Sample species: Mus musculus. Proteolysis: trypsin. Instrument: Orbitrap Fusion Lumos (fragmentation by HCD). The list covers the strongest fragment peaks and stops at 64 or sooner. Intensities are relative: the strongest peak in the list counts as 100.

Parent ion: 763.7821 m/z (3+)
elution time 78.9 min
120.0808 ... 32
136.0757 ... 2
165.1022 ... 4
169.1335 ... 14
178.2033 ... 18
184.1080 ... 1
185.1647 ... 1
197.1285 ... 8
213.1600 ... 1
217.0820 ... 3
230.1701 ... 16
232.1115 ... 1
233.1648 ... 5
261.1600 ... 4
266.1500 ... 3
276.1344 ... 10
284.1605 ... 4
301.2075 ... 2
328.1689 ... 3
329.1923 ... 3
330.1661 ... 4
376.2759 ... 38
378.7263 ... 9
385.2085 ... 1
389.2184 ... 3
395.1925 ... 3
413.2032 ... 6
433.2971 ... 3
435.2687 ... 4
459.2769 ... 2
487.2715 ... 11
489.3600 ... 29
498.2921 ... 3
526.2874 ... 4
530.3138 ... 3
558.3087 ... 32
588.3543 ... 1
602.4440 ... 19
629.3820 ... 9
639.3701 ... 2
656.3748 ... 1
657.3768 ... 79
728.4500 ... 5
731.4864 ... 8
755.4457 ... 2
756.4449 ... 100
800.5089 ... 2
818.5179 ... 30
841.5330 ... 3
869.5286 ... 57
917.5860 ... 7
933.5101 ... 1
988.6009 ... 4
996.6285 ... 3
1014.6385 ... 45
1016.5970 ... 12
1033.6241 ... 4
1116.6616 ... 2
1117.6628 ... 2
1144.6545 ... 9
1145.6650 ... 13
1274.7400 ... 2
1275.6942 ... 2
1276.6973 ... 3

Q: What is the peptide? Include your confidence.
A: [TMT6plex]-AGEAVVLFQMPVSELLK[TMT6plex]
Match probability: 99%
Could also be: nothing close

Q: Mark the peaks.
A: imm F at 120.08, PV-CO internal at 169.13, VL-CO internal at 185.16, PV internal at 197.13, VL internal at 213.16, SE internal at 217.08, intact tag at 230.17, LF-CO internal at 233.16, LF internal at 261.16, PVS-H2O internal at 266.15, FQ internal at 276.13, PVS internal at 284.16, b1 at 301.21, MPV internal at 328.17, SEL internal at 330.17, y1 at 376.28, LFQ internal at 389.22, PVSE internal at 413.20, a3 at 459.28, b3 at 487.27, y2 at 489.36, PVSEL internal at 526.29, a4 at 530.31, b4 at 558.31, y3 at 602.44, a5 at 629.38, b5-H2O at 639.37, b5 at 657.38, a6 at 728.45, y4 at 731.49, b6 at 756.44, y5-H2O at 800.51, y5 at 818.52, a7 at 841.53, b7 at 869.53, y6 at 917.59, a8 at 988.60, y7-H2O at 996.63, y7 at 1014.64, b8 at 1016.60, a9 at 1116.66, a9 iso1 at 1117.66, b9 at 1144.65, b9 iso1 at 1145.67, b10 at 1275.69, b10 iso1 at 1276.70

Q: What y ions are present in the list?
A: y1, y2, y3, y4, y5, y6 and y7.